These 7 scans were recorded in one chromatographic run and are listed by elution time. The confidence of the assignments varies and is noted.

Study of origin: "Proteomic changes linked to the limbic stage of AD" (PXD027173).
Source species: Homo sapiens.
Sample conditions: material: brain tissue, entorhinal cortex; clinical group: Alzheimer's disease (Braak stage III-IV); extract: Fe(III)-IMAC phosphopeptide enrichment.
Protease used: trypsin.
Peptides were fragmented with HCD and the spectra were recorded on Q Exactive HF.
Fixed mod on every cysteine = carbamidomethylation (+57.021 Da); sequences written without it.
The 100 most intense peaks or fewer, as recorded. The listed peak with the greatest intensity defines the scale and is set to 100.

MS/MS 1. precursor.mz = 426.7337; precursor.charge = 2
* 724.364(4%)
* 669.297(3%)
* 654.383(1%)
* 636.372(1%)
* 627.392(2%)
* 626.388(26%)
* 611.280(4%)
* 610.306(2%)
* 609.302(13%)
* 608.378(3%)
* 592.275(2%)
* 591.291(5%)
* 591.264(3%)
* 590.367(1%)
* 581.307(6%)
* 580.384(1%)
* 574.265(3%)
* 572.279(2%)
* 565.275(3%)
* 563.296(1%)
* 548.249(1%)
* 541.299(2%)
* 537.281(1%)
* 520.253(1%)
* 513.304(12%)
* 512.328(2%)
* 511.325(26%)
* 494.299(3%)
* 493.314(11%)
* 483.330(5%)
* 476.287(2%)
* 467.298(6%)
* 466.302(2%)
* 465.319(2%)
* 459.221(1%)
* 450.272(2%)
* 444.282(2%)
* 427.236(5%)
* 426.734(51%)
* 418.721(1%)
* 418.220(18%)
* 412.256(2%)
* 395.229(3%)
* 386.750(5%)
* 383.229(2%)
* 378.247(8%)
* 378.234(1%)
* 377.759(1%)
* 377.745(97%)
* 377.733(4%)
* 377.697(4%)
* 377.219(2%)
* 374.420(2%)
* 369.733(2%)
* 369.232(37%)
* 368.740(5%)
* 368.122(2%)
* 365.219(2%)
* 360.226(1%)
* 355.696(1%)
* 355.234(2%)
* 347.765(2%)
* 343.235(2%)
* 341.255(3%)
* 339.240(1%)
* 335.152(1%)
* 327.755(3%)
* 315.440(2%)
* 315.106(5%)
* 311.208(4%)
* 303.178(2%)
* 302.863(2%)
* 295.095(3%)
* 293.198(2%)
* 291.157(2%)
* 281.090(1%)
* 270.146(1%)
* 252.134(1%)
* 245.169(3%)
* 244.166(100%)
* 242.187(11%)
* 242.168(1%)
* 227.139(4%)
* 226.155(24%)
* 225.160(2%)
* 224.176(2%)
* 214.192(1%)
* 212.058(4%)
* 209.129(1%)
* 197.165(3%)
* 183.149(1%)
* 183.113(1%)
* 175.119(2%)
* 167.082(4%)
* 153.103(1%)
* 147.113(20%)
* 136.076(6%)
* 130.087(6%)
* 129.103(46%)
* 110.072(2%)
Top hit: KLS(+79.97)TVPK - secure
Identified fragments: 147.11 = y1; 244.17 = y2; 343.24 = y3; 444.28 = y4; 611.28 = y5; 724.36 = y6; 242.19 = b2; 609.30 = b5; 129.10 = y1-H2O; 130.09 = y1-NH3; 226.16 = y2-H2O; 227.14 = y2-NH3; 513.30 = y5-H3PO4; 626.39 = y6-H3PO4; 224.18 = b2-H2O; 225.16 = b2-NH3; 311.21 = b3-H3PO4; 412.26 = b4-H3PO4; 511.33 = b5-H3PO4; 591.29 = b5-H2O; 592.28 = b5-NH3; 608.38 = b6-H3PO4; 214.19 = a2; 581.31 = a5; 377.75 = p-H3PO4(2+); 418.22 = p-NH3(2+); 426.73 = p(2+); 281.09 = int(LS(+79.97)); 368.12 = int(S(+79.97)TV); 245.17 = y2 isotope; 378.25 = p-H3PO4(2+) isotope; 418.72 = p-NH3(2+) isotope; 427.24 = p(2+) isotope; 512.33 = b5-H3PO4 isotope; 610.31 = b5 isotope; 627.39 = y6-H3PO4 isotope

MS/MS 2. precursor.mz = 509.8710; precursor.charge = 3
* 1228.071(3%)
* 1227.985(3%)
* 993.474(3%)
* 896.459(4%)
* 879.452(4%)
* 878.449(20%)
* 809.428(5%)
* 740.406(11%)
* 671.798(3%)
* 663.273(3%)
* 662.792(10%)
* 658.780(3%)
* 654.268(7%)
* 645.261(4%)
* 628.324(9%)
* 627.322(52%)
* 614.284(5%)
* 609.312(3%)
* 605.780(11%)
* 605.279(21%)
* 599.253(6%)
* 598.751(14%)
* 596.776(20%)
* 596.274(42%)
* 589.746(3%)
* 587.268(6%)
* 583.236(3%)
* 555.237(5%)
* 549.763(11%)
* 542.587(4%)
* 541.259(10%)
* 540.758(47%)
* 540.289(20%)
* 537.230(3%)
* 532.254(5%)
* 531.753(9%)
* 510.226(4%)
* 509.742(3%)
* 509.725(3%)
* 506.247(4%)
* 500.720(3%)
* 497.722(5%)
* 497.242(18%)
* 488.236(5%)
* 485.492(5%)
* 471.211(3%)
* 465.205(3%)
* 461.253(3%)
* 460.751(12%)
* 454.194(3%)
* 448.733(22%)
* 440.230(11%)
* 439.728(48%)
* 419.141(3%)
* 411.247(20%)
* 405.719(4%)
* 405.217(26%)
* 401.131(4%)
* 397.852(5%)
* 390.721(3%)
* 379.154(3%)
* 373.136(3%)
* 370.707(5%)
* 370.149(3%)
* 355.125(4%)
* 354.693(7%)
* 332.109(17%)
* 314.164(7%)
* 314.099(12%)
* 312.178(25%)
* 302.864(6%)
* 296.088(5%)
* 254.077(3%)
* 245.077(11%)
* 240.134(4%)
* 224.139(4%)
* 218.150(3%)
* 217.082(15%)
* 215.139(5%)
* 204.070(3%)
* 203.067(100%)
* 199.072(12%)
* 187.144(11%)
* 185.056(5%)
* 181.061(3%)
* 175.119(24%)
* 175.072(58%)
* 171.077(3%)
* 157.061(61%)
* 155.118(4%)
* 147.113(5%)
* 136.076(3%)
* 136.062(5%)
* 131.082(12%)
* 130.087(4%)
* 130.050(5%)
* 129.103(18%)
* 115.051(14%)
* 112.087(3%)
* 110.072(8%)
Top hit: SDESDSS(+79.97)LSEVHR - secure
Identified fragments: 175.12 = y1; 312.18 = y2; 411.25 = y3; 540.29 = y4; 627.32 = y5; 314.16 = y5(2+); 740.41 = y6; 370.71 = y6(2+); 497.72 = y8(2+); 555.24 = y9(2+); 598.75 = y10(2+); 663.27 = y11(2+); 203.07 = b2; 332.11 = b3; 419.14 = b4; 609.31 = y5-H2O; 809.43 = y7-H3PO4; 405.22 = y7-H3PO4(2+); 896.46 = y8-H3PO4; 448.73 = y8-H3PO4(2+); 506.25 = y9-H3PO4(2+); 549.76 = y10-H3PO4(2+); 589.75 = y10-H2O(2+); 614.28 = y11-H3PO4(2+); 654.27 = y11-H2O(2+); 671.80 = y12-H3PO4(2+); 185.06 = b2-H2O; 314.10 = b3-H2O; 401.13 = b4-H2O; 175.07 = a2; 199.07 = int(ES-H2O); 217.08 = int(ES); 245.08 = int(DE); 110.07 = Imm-H; 112.09 = Imm-R-NH3; 204.07 = b2 isotope; 405.72 = y7-H3PO4(2+) isotope; 599.25 = y10(2+) isotope; 628.32 = y5 isotope

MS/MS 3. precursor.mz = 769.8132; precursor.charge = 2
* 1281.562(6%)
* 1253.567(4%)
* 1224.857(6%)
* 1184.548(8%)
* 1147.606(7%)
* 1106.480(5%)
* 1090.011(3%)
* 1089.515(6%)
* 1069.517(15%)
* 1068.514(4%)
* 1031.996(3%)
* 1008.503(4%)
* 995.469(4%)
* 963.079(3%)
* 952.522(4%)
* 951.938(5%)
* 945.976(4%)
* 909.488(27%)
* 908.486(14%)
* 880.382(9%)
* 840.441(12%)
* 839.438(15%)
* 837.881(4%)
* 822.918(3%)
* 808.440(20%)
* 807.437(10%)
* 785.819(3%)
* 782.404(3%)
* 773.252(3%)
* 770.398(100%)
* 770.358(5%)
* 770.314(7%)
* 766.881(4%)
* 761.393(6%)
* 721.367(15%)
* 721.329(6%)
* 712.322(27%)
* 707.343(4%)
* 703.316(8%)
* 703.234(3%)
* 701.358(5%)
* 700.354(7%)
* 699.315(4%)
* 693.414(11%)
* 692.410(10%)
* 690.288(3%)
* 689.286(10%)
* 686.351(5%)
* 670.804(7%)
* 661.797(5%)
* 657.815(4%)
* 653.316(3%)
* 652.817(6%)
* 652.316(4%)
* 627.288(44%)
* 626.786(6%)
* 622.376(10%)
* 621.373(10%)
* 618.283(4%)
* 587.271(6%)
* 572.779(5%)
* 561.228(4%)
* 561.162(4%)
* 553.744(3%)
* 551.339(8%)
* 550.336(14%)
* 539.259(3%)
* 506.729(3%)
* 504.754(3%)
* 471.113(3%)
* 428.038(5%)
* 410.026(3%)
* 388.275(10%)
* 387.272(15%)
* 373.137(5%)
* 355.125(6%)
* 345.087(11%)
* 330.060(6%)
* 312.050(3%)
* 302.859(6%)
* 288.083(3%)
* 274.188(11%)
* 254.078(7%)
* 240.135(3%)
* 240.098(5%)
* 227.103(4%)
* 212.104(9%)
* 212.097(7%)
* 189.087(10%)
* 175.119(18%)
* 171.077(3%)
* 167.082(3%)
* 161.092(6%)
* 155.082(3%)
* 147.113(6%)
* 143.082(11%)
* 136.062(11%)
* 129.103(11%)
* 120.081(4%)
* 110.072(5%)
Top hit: TSS(+79.97)DCTDAAYIVR - probable
Identified fragments: 175.12 = y1; 274.19 = y2; 387.27 = y3; 550.34 = y4; 621.37 = y5; 692.41 = y6; 807.44 = y7; 908.49 = y8; 1068.51 = y9; 189.09 = b2; 471.11 = b4; 626.79 = y11-H3PO4(2+); 171.08 = b2-H2O; 373.14 = b4-H3PO4; 161.09 = a2; 551.34 = y4 isotope

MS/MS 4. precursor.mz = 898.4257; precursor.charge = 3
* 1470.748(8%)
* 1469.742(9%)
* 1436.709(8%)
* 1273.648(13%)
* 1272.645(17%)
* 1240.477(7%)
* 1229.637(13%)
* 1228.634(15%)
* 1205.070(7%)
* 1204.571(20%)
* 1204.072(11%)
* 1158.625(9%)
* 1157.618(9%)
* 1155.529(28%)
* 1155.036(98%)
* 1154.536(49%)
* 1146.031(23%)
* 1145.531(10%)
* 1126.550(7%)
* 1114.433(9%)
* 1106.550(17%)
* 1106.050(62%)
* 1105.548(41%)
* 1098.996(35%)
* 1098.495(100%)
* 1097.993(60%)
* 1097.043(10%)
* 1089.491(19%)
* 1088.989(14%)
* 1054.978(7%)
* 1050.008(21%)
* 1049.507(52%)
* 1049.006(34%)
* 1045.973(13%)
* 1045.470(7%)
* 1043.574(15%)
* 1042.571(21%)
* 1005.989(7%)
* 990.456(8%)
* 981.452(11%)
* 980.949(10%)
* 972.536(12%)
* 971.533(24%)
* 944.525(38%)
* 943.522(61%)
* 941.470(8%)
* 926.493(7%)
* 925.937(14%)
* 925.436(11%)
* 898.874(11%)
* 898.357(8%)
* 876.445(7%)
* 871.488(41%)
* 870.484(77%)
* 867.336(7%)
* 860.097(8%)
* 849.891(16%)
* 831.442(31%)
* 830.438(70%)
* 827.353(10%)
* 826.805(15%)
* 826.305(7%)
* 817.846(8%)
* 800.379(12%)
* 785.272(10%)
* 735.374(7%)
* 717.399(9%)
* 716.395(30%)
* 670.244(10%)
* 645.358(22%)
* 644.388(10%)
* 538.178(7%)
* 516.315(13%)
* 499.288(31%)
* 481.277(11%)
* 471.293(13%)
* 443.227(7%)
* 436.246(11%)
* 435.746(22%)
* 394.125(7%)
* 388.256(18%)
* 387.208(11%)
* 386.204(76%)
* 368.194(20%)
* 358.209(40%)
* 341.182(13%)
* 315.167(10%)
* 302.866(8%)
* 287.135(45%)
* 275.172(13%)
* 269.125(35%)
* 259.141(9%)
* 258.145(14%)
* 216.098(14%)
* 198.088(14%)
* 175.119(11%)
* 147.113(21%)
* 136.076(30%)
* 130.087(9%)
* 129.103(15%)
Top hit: AGSAVISEEGRS(+79.97)PGSGEATPEAWVIR - secure
Identified fragments: 175.12 = y1; 644.39 = y5; 870.48 = y7; 435.75 = y7(2+); 971.53 = y8; 1042.57 = y9; 1228.63 = y11; 1469.74 = y14; 735.37 = y14(2+); 925.44 = y17(2+); 1097.99 = y20(2+); 1154.54 = y21(2+); 1204.07 = y22(2+); 216.10 = b3; 287.14 = b4; 386.20 = b5; 499.29 = b6; 876.45 = y17-H3PO4(2+); 980.95 = y18-H2O(2+); 1045.47 = y19-H2O(2+); 1045.97 = y19-NH3(2+); 1049.01 = y20-H3PO4(2+); 1088.99 = y20-H2O(2+); 1105.55 = y21-H3PO4(2+); 1145.53 = y21-H2O(2+); 1146.03 = y21-NH3(2+); 198.09 = b3-H2O; 269.13 = b4-H2O; 368.19 = b5-H2O; 481.28 = b6-H2O; 1126.55 = b12-H3PO4; 817.85 = b17-NH3(2+); 259.14 = a4; 358.21 = a5; 471.29 = a6; 258.15 = int(SAV); 315.17 = int(GSAV); 387.21 = b5 isotope; 436.25 = y7(2+) isotope; 871.49 = y7 isotope; 925.94 = y17(2+) isotope; 972.54 = y8 isotope; 981.45 = y18-H2O(2+) isotope; 1043.57 = y9 isotope; 1049.51 = y20-H3PO4(2+) isotope; 1050.01 = y20-H3PO4(2+) 2nd isotope; 1089.49 = y20-H2O(2+) isotope; 1098.50 = y20(2+) isotope; 1099.00 = y20(2+) 2nd isotope; 1106.05 = y21-H3PO4(2+) isotope; 1106.55 = y21-H3PO4(2+) 2nd isotope; 1155.04 = y21(2+) isotope; 1155.53 = y21(2+) 2nd isotope; 1204.57 = y22(2+) isotope; 1205.07 = y22(2+) 2nd isotope; 1229.64 = y11 isotope; 1470.75 = y14 isotope

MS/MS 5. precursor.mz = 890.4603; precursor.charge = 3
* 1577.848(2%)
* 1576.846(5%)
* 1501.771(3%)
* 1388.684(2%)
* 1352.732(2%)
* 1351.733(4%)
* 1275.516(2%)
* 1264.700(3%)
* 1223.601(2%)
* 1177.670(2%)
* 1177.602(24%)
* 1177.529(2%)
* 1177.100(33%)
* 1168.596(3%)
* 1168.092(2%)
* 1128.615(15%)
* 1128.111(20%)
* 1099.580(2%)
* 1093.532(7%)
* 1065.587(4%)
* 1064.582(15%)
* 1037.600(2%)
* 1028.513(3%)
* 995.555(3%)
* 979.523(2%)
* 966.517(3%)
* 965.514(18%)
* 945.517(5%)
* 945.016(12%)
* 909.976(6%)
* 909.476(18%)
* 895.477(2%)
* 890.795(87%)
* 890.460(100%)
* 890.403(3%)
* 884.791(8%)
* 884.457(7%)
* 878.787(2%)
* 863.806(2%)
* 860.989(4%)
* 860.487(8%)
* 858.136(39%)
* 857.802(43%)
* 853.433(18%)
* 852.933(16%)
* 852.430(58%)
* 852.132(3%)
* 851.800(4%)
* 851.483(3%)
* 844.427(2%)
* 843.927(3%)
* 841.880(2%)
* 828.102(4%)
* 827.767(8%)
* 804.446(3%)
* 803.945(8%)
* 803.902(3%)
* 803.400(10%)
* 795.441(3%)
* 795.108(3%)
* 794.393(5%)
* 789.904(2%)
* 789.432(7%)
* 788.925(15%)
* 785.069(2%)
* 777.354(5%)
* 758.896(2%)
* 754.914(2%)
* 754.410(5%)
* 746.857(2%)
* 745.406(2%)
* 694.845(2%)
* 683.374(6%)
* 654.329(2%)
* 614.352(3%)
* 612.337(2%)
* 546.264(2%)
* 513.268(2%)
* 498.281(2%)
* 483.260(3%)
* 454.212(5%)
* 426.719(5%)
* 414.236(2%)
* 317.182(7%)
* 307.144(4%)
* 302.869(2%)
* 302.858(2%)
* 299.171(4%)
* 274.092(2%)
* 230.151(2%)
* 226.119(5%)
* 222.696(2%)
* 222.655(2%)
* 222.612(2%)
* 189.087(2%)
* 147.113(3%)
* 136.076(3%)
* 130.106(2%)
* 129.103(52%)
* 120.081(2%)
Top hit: STKPSLS(+79.97)PSKPQSSLVIPTSLFCK - secure
Identified fragments: 147.11 = y1; 307.14 = y2; 454.21 = y3; 654.33 = y5; 852.43 = y7; 426.72 = y7(2+); 965.51 = y8; 483.26 = y8(2+); 1064.58 = y9; 1177.67 = y10; 1264.70 = y11; 1351.73 = y12; 1576.85 = y14; 788.93 = y14(2+); 945.02 = y17(2+); 1028.51 = y18(2+); 1177.10 = y21(2+); 785.07 = y21(3+); 827.77 = y22(3+); 189.09 = b2; 317.18 = b3; 414.24 = b4; 614.35 = b6; 1093.53 = b10; 746.86 = b14(2+); 803.40 = b15(2+); 909.48 = b17(2+); 129.10 = y1-H2O; 979.52 = y18-H3PO4(2+); 1128.11 = y21-H3PO4(2+); 1168.09 = y21-H2O(2+); 1168.60 = y21-NH3(2+); 299.17 = b3-H2O; 683.37 = b7-H3PO4; 995.56 = b10-H3PO4; 498.28 = b10-H3PO4(2+); 754.41 = b15-H3PO4(2+); 794.39 = b15-H2O(2+); 803.95 = b16-H3PO4(2+); 843.93 = b16-H2O(2+); 860.49 = b17-H3PO4(2+); 1099.58 = b21-H2O(2+); 857.80 = p-H3PO4(3+); 884.46 = p-H2O(3+); 890.46 = p(3+); 226.12 = int(PQ); 230.15 = int(TK); 513.27 = int(PQSSL); 612.34 = int(PQSSLV); 120.08 = Imm-F; 130.11 = y1-H2O isotope; 754.91 = b15-H3PO4(2+) isotope; 789.43 = y14(2+) isotope; 803.90 = b15(2+) isotope; 804.45 = b16-H3PO4(2+) isotope; 828.10 = y22(3+) isotope; 844.43 = b16-H2O(2+) isotope; 853.43 = y7 isotope; 858.14 = p-H3PO4(3+) isotope; 860.99 = b17-H3PO4(2+) isotope; 884.79 = p-H2O(3+) isotope; 890.80 = p(3+) isotope; 909.98 = b17(2+) isotope; 945.52 = y17(2+) isotope; 966.52 = y8 isotope; 1065.59 = y9 isotope; 1128.62 = y21-H3PO4(2+) isotope; 1177.60 = y21(2+) isotope; 1352.73 = y12 isotope; 1577.85 = y14 isotope

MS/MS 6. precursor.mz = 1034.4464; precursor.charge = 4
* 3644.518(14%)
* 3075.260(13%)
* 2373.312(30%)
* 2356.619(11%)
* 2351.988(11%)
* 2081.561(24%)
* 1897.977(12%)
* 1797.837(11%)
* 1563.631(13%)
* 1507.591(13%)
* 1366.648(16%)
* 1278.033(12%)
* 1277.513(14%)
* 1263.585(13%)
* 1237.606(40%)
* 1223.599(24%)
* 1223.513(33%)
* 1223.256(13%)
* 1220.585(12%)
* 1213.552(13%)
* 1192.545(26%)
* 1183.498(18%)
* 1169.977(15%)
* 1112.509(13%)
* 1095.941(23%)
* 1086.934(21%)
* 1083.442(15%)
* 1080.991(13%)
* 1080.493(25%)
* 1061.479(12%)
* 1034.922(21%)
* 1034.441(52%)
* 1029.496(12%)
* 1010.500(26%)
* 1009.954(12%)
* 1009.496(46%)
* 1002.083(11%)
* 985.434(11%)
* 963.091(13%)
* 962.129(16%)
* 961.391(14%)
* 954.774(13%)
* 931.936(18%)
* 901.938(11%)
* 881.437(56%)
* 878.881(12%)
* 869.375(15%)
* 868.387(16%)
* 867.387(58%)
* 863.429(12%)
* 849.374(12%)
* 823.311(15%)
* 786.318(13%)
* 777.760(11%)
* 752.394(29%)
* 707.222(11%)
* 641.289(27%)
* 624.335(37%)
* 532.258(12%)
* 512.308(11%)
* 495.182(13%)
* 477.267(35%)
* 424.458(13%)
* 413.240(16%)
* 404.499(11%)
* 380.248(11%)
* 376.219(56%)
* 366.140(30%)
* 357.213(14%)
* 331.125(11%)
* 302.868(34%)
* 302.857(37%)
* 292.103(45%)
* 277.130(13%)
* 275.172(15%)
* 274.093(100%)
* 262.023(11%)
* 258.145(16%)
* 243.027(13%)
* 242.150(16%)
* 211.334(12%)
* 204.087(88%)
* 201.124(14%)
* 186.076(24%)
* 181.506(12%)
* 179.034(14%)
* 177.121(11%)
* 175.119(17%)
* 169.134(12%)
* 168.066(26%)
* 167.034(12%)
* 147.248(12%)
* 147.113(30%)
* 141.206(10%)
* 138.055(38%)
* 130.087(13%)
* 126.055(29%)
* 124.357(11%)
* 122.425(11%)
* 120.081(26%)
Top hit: EREPEPEPVEANS(+79.97)EESDSVFSENTEDLQEQFTTQK - uncertain / EREPEPEPVEANSEES(+79.97)DSVFSENTEDLQEQFTTQK - outside chance / EREPEPEPVEANSEESDS(+79.97)VFSENTEDLQEQFTTQK - outside chance
Localization is not certain.
Identified fragments, taking the likeliest candidate: 147.11 = y1; 275.17 = y2; 376.22 = y3; 477.27 = y4; 624.34 = y5; 752.39 = y6; 881.44 = y7; 1009.50 = y8; 1237.61 = y10; 1366.65 = y11; 641.29 = b5; 867.39 = b7; 532.26 = b9(2+); 1192.55 = b10; 1263.59 = b11; 1095.94 = b19(2+); 1277.51 = b22(2+); 1563.63 = b27(2+); 130.09 = y1-NH3; 258.15 = y2-NH3; 863.43 = y7-H2O; 1220.59 = y10-NH3; 849.37 = b7-H2O; 1086.93 = b19-H2O(2+); 1009.95 = p-H3PO4(4+); 1034.44 = p(4+); 331.13 = int(SEN); 120.08 = Imm-F; 868.39 = b7 isotope; 1010.50 = y8 isotope

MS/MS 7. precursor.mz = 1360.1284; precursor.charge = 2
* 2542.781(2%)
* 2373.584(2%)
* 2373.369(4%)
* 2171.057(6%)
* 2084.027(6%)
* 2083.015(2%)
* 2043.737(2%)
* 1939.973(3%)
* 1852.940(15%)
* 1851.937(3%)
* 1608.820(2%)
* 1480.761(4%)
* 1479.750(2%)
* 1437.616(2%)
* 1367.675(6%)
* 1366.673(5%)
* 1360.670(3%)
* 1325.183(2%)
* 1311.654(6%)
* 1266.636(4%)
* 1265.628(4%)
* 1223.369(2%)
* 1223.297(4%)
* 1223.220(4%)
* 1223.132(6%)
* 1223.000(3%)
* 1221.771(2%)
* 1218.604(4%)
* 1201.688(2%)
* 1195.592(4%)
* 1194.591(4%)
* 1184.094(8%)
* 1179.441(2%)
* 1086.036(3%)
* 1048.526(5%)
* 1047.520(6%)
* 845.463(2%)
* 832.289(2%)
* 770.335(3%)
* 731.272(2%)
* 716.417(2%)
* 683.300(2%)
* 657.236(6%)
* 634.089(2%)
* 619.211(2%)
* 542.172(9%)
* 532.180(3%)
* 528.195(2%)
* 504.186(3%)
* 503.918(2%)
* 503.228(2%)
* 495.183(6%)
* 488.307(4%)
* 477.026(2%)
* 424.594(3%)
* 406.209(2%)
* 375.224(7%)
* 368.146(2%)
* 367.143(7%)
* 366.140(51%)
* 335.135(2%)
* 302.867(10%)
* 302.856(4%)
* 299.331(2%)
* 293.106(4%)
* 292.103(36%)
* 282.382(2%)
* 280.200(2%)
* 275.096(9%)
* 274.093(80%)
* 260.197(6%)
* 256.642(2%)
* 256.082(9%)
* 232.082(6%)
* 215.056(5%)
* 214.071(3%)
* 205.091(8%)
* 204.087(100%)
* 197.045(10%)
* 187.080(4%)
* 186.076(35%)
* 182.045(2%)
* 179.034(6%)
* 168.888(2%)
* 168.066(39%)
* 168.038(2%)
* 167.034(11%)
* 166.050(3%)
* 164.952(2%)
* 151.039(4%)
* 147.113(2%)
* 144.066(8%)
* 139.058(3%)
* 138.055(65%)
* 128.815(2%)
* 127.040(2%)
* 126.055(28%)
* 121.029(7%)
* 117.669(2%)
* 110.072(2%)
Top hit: EGS(+79.97)PVSGSSPFQLTAFSDEDIIDLK - probable
Identified fragments: 147.11 = y1; 260.20 = y2; 375.22 = y3; 488.31 = y4; 716.42 = y6; 845.46 = y7; 1047.52 = y9; 1194.59 = y10; 1265.63 = y11; 1366.67 = y12; 1479.75 = y13; 1851.94 = y16; 2083.02 = y19; 532.18 = b5-H2O; 619.21 = b6-H2O; 683.30 = b8-H3PO4; 770.34 = b9-H3PO4; 1048.53 = y9 isotope; 1195.59 = y10 isotope; 1266.64 = y11 isotope; 1367.68 = y12 isotope